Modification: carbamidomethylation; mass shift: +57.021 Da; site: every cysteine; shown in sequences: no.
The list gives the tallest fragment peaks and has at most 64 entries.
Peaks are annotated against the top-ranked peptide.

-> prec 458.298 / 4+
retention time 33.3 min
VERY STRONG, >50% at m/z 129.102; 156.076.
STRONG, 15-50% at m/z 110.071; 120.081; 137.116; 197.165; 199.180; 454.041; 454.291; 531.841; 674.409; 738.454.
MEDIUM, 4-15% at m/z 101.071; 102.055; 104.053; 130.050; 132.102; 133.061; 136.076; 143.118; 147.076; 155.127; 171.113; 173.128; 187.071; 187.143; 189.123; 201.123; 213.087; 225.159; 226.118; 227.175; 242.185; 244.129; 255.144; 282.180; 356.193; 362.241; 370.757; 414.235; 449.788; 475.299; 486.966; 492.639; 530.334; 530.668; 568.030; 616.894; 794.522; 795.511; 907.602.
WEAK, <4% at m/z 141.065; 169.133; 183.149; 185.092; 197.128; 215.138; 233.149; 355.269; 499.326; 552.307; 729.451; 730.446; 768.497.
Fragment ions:
- 156.076: y1
- 255.144: y2
- 356.193: y3
- 552.307: y5
- 475.299: y8^2+
- 531.841: y9^2+
- 616.894: y11^2+
- 674.409: y12^2+
- 738.454: y13^2+
- 492.639: y13^3+
- 530.334: y14^3+
- 568.030: y15^3+
- 242.185: b2
- 355.269: b3
- 768.497: b7
- 729.451: y13-H2O^2+
- 225.159: b2-NH3
- 169.133: b3-H2O^2+
- 454.041: p-NH3^4+
- 143.118: int(GL-CO)
- 171.113: int(GL)
- 173.128: int(VT-CO)
- 197.128: int(PV)
- 199.180: int(LI-CO)
- 201.123: int(VT)
- 227.175: int(LI)
- 244.129: int(KD)
- 414.235: int(IKDG)
- 110.071: Imm-H
- 454.291: p-NH3^4+ M+1
- 530.668: y14^3+ M+1
Peptide call: KLIKDGLIIRKPVTVH
Estimated confidence: 99%
Next best: none found
PTMs: none | Formula: C85H152N24O20 | Calculated monoisotopic mass: 1829.1615 Da | Bond coverage: 11 of 15 | Measured neutral mass: 1829.163 Da | Order taken from the database: G6-L7, I9-K11, P12-V13

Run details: In terms of species, the sample is from Homo sapiens. Experimental condition: material: cell lysate; method: SILAC, Q Exactive; silac pair: MCF-10A vs MCF-7. The technique used to fragment the peptides was HCD.